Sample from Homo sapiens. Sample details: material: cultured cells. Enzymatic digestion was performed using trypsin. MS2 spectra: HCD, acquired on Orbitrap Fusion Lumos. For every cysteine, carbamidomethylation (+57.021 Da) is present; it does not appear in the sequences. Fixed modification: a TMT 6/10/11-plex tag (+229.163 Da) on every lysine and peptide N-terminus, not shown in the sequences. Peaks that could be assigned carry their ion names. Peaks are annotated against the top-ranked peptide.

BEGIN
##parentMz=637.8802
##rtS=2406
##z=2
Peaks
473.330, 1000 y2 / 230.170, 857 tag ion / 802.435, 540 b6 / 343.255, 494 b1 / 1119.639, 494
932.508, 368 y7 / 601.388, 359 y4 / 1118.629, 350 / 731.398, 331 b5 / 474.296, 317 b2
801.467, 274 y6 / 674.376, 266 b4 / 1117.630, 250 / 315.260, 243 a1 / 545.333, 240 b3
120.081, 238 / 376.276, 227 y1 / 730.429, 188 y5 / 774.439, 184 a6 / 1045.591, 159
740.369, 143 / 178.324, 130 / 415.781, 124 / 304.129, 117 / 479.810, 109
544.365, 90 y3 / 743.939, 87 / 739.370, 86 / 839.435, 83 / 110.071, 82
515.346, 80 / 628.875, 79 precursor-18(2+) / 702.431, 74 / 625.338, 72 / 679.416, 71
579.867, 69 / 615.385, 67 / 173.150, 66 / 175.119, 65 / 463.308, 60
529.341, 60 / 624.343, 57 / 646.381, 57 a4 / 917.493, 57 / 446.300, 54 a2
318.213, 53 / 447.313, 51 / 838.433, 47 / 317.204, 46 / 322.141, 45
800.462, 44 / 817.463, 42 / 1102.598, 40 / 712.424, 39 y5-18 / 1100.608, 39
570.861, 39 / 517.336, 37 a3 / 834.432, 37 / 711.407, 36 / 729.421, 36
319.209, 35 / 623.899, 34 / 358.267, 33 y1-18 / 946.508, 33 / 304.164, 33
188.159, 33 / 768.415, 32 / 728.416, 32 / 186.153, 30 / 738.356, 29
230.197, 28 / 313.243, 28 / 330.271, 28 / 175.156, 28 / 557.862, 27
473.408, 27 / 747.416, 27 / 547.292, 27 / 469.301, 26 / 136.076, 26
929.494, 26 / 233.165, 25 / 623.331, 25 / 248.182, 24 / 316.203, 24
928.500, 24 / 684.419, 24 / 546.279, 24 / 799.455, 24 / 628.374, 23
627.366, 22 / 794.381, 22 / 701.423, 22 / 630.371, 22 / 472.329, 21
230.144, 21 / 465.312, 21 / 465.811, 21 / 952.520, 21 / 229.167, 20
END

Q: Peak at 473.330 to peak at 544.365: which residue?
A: That is a gap of 71.035, so it matches alanine (A) (residue mass 71.037).

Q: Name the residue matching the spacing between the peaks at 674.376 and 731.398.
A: That is a gap of 57.022, so it matches glycine (G) (residue mass 57.021).

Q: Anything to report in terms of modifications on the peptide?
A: No, none.

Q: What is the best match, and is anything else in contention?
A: LMAEGAPK [99%]